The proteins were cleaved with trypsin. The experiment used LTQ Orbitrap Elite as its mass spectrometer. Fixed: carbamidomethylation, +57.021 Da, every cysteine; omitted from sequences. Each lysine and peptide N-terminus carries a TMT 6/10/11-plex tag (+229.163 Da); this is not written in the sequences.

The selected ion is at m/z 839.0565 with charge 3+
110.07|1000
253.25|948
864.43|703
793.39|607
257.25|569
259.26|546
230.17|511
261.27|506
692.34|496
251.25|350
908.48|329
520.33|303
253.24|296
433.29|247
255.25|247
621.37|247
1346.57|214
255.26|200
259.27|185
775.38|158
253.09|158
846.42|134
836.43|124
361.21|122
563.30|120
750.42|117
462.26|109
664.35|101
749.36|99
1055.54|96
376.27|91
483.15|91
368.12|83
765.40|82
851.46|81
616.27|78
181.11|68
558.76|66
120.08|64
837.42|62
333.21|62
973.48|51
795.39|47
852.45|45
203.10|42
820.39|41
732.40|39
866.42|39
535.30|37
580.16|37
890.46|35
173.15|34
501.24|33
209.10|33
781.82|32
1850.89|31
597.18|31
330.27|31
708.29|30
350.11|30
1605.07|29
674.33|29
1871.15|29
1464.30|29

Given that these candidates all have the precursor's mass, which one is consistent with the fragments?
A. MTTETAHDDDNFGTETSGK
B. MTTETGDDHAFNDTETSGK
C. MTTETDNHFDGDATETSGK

A, which is MTTETAHDDDNFGTETSGK. For the b and y ions, the match counts are 18 for A, 11 for B and 11 for C.

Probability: 99%
Peak annotations: 110.07 [imm. H]; 120.08 [imm. F]; 181.11 [internal AH-28]; 203.10 [internal TT]; 209.10 [internal AH]; 230.17 [tag ion]; 253.09 [internal HD]; 333.21 [a1]; 361.21 [b1]; 368.12 [internal HDD]; 376.27 [y1]; 433.29 [y2]; 462.26 [b2]; 483.15 [internal HDDD]; 501.24 [b7(2+)]; 520.33 [y3]; 535.30 [a3]; 558.76 [b8(2+)]; 563.30 [b3]; 616.27 [b9(2+)]; 621.37 [y4]; 664.35 [a4]; 674.33 [b4-18]; 692.34 [b4]; 750.42 [y5]; 765.40 [a5]; 775.38 [b5-18]; 793.39 [b5]; 836.43 [a6]; 846.42 [b6-18]; 851.46 [y6]; 864.43 [b6]; 908.48 [y7]; 1055.54 [y8]; 1346.57 [b10]